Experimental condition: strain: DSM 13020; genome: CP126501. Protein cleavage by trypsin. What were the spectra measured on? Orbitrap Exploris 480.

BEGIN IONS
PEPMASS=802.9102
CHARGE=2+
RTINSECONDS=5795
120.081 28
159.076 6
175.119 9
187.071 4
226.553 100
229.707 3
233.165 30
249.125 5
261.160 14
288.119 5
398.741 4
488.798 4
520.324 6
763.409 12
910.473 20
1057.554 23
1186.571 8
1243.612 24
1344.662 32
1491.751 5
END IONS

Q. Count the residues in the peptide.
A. 13 residues in total.

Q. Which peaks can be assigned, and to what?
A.
120.08 immonium F
159.08 internal TG
175.12 y1
187.07 internal GE
233.17 a2
249.13 internal FT
261.16 b2
288.12 internal TGE
520.32 y4
763.41 y6
910.47 y7
1057.55 y8
1186.57 y9
1243.61 y10
1344.66 y11

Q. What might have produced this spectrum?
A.
1. IFTGEFFNEFVVR (99%)

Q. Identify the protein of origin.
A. Probable glycine dehydrogenase (decarboxylating) subunit 1 (gcvPA, A0A1M7SI17), residues 373 to 385.

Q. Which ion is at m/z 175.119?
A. That peak, m/z 175.119, is y1: the last residue (R), charge 1+.

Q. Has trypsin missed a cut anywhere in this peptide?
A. Missed cleavages: none.